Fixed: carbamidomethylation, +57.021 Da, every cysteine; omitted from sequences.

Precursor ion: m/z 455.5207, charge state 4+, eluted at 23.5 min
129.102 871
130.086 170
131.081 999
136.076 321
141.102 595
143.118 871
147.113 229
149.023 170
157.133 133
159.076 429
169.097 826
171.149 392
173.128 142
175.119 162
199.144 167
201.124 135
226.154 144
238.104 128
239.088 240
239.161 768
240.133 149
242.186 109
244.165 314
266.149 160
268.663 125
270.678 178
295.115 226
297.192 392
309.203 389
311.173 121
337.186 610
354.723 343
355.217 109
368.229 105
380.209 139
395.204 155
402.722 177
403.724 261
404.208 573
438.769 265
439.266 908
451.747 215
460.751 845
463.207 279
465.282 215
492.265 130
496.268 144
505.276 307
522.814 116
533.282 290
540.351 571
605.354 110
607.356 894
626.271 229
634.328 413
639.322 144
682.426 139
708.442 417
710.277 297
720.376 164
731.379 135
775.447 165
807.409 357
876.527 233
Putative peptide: KPAAAPAPAPAPAPAPAKPK
Probability correct: 0.99
Modified residues: none
Theoretical neutral mass: 1818.0516 Da
Precursor mass error: +1.2 ppm
Matched intensity: 39%
Cleavages seen: 12 of 19
Residues the ladder does not order: K1-P2, P8-A9, P10-A11, P12-A13, P14-A15, P16-K18
Matched peaks: 439.266 (b5+), 607.356 (b7+), 129.102 (y1-H2O+), 337.186 (int. APAP), 540.351 (y5+), 708.442 (y7+), 297.192 (b3+), 354.723 (y7++), 244.165 (y2+), 505.276 (int. PAPAPA), 438.769 (y9++), 876.527 (y9+), 147.113 (y1+), 465.282 (int. PAPAK), 270.678 (y5++), 130.086 (y1-NH3+), 775.447 (b9+), 266.149 (int. PAP), 240.133 (int. PAA), 226.154 (b2+), 268.663 (b6++), 311.173 (int. PAAA), 522.814 (y11++), 368.229 (b4+)

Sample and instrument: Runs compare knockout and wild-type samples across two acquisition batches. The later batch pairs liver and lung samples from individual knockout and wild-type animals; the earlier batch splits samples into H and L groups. The sample: genotype: wild type; material: liver. enzyme=trypsin. Precursor fragmentation: HCD.